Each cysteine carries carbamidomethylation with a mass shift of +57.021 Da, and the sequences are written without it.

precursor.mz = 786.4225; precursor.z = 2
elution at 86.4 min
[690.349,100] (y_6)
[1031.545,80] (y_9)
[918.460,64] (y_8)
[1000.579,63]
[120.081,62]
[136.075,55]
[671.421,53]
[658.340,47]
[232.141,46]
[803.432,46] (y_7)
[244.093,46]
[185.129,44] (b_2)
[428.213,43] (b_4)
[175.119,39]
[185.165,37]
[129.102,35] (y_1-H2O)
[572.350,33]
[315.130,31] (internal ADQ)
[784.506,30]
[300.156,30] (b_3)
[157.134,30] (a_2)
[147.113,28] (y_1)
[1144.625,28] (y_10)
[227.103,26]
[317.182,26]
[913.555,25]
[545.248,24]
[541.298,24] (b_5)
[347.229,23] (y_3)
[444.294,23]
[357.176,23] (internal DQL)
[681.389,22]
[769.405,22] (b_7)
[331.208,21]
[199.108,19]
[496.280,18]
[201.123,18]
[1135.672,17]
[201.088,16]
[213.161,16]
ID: LADQLLDLPMDSLK (0.99)
PTMs: none
Monoisotopic mass: 1570.8276 Da
From protein: MIF4G domain-containing protein (Esi_0383_0024, D7FZS3)
Residues: 809-822
Probably co-isolated: CRDILQQEDSLSEIVQLVGR, charge 3, m/z 786.74; its peaks: y_1 175.119, y_2 232.141, y_3 331.208, y_4 444.294, b_4 545.248, y_5 572.350, y_6 671.421, y_7 784.506, y_9 1000.579

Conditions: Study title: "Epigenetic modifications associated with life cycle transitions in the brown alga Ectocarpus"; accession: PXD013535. The sample was taken from Ectocarpus siliculosus. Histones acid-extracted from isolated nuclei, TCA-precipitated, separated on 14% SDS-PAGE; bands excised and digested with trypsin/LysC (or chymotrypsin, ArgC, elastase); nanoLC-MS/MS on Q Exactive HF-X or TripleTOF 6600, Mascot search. Conditions of this sample: strain: Ec32; material: histones from isolated nuclei; extract: acid-extracted histones, SDS-PAGE gel band, protease digest. The protein sample was treated with trypsin for digestion. Tandem mass spectra were obtained on Q Exactive HF-X by means of HCD fragmentation.